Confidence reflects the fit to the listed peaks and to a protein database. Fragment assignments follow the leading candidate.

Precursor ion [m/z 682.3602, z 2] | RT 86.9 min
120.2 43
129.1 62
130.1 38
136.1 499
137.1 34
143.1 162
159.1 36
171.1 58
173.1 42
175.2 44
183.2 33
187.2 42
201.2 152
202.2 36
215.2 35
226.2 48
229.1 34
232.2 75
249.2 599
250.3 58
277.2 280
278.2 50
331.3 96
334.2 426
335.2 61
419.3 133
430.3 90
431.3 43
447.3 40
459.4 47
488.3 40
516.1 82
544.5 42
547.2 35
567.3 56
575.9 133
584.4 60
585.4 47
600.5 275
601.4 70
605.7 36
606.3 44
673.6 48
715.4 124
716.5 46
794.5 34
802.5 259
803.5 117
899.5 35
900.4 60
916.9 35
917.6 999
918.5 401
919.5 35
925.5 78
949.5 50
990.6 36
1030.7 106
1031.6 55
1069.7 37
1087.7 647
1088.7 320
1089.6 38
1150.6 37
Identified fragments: y1+ +R (175.2); y2+ +G (232.2); y3+ +V (331.3); y4+ +V (430.3); y6+ +GL (600.5); y7+ +D (715.4); y8+ +S (802.5); y9+ +N[+0.9840] (917.6); y9++ (459.4); y10+ +I (1030.7); y10++ (516.1); y11+ +G (1087.7); b2+ +YL (277.2); b3+ +G (334.2); b4+ +I (447.3); y2-NH3+ (215.2); y9-H2O+ (899.5); y9-NH3+ (900.4); y11-H2O+ (1069.7); a2+ (249.2); a4+ (419.3); y6+ M+1 (601.4); y7+ M+1 (716.5); y8+ M+1 (803.5); y9+ M+1 (918.5); y10+ M+1 (1031.6); y11+ M+1 (1088.7)
Candidate peptides:
- YLGIN[+0.9840]SDGLVVGR 90%
Explained intensity: 69%
Cleavages seen: 10 of 12
From protein: Protein FRG1 (FRG1, Q14331)
Position in protein: 116-128
Organism: Homo sapiens
Order not shown by the fragments: Y1-L2, G8-L9

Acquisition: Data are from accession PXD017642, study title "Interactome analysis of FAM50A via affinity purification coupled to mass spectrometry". Organism(s): Homo sapiens. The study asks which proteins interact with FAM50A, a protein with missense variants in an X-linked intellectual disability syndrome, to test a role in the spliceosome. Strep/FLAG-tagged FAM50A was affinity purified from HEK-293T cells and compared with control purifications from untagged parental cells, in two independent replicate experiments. Proteolysis was carried out with trypsin. Which instrument and fragmentation? Orbitrap Fusion and HCD. Fragment m/z values are accurate only to about 0.5.